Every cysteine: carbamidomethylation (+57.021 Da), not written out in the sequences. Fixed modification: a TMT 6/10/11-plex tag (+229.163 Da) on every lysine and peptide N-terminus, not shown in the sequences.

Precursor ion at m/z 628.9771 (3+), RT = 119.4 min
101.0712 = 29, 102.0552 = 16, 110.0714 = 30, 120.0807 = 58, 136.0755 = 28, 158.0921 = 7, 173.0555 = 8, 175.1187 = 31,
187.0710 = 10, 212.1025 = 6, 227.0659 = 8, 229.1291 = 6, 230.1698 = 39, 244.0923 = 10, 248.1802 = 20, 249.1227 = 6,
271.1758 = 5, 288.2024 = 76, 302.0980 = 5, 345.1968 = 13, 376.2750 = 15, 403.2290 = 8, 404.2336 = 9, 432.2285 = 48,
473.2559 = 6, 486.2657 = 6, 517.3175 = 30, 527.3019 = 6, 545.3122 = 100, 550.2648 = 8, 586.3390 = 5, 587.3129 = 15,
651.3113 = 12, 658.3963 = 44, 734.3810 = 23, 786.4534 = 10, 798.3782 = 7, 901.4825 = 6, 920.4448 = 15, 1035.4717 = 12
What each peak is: y1 +R at 175.1187, y2 +L at 288.2024, y3 +D at 403.2290, y4 +M(ox) at 550.2648, y5 +T at 651.3113, y6 +F at 798.3782, b1 +D at 345.1968, b2 +S at 432.2285, b3 +L at 545.3122, b4 +L at 658.3963, b5 +Q at 786.4534, b6 +D at 901.4825, y1-NH3 at 158.0921, y2-NH3 at 271.1758, y4-CH4SO at 486.2657, y5-CH4SO at 587.3129, y6-CH4SO at 734.3810, y8-CH4SO at 920.4448, y9-CH4SO at 1035.4717, b3-H2O at 527.3019, a2 at 404.2336, a3 at 517.3175, DG internal at 173.0555, GE internal at 187.0710, QD internal at 244.0923, FT internal at 249.1227, DGE internal at 302.0980, Imm-Q at 101.0712, Imm-E at 102.0552, Imm-F at 120.0807, intact tag at 230.1698
Peptide candidates:
* DSLLQDGEFTM(ox)DLR [near certain]
Modified residues: oxidation on M11 | Calculated monoisotopic mass: 1883.9138 Da | Precursor error: -2.3 ppm | Share of listed intensity explained: 84% | Backbone bonds with an ion: 12 of 13 | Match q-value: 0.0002 | Protein: Profilin-1 (Pfn1, P62962) | Position in protein: 76-89 | Species: Mus musculus | Neutral mass: 1883.909 Da

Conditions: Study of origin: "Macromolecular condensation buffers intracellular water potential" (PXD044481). The material is from Mus musculus. Recorded for this sample: material: primary lung fibroblasts; tmt channels: control, hypoosmotic, hyperosmotic, low temperature, high temperature (duplicates) mixed in one run. Digestion: trypsin. Measured on Q Exactive (HCD).